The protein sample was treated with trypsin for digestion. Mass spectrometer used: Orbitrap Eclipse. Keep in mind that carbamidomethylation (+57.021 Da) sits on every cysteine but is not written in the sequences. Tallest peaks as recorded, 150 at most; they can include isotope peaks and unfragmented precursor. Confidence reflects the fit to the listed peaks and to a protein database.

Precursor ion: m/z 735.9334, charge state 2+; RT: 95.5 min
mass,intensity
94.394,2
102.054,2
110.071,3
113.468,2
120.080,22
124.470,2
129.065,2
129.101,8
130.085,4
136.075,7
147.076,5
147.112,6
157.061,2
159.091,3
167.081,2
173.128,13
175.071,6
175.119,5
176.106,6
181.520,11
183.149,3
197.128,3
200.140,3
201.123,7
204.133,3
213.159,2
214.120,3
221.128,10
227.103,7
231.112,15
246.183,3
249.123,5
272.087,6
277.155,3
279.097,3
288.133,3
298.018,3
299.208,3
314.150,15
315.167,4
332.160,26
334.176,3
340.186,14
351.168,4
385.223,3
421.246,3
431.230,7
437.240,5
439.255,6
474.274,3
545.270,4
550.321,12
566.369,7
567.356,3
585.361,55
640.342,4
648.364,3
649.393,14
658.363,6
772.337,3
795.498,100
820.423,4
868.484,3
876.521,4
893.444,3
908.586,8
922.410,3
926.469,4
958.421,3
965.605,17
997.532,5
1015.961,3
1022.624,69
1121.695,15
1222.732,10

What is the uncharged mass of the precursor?
(m/z − 1.00728) × 2 = 1469.852 Da.

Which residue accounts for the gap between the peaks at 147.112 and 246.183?
Delta = 99.071; match: valine (V) (residue mass 99.068).

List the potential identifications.
FTTVGGIPLPELVK (99%)

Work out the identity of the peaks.
y1	147.112
y2	246.183
y5	585.361
y7	795.498
y8	908.586
y9	965.605
y10	1022.624
y11	1121.695
y12	1222.732
b2	249.123
y1-H2O	129.101
y1-NH3	130.085
y5-H2O	567.356
b2-H2O	231.112
b3-H2O	332.160
b4-H2O	431.230
b6-H2O	545.270
a2	221.128
internal TV-CO	173.128
internal TV	201.123
internal LV	213.159
internal VGG	214.120
internal PE	227.103
internal TVGG	315.167
internal LPE	340.186
internal PLPE	437.240
internal PELV	439.255
internal PLPEL	550.321
internal PLPELV	649.393
E immonium	102.054
F immonium	120.080

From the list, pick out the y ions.
y1, y2, y5, y7, y8, y9, y10, y11 and y12.

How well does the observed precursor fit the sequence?
The calculated m/z comes out at 735.9320, for an error of +2.0 ppm.

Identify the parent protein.
L-lactate dehydrogenase (MDH, A0A125YSM5), residues 381 to 394.